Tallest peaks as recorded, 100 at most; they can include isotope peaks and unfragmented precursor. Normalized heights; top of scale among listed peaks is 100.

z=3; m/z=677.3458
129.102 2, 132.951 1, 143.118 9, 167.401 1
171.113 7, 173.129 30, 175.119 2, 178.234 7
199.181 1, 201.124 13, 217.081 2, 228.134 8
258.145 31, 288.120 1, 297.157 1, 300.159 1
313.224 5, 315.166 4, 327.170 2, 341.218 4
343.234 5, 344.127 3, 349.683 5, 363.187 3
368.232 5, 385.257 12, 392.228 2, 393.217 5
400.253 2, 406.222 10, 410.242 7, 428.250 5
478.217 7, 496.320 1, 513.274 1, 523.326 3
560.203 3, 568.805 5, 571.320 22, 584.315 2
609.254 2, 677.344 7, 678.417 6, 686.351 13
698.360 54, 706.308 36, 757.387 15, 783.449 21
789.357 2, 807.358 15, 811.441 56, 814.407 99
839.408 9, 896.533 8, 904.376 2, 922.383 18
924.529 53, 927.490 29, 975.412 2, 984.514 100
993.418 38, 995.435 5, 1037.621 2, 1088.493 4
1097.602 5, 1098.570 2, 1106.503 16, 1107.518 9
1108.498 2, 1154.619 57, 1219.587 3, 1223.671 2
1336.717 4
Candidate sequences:
1. RIENANILIAN[Deamidated]TPMDTDK, probability 50%
2. RLENANILIAN[Deamidated]TPMDTDK, probability 50%
Labelled peaks, taking the likeliest candidate: y1-H2O (129.102), int. AN[Deamidated]T (288.120), int. NIL (341.218), int. PMD (344.127), b6++ (349.683), y3 (363.187), b7++ (406.222), y4 (478.217), b4 (513.274), int. PMDTD (560.203), b5 (584.315), y5 (609.254), p+++ (677.344), b6 (698.360), y6 (706.308), a7 (783.449), y7 (807.358), b7 (811.441), a8 (896.533), y8-H2O (904.376), y8 (922.383), b8 (924.529), y9-H2O (975.412), y9 (993.418), y10-H2O (1088.493), y10 (1106.503), y11 (1219.587), b11 (1223.671)

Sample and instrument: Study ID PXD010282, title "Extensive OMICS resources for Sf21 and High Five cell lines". The study's record names Spodoptera frugiperda and Trichoplusia ni. Enzyme: trypsin. Fragment peaks have been charge-reduced to 1+ wherever their charge could be determined.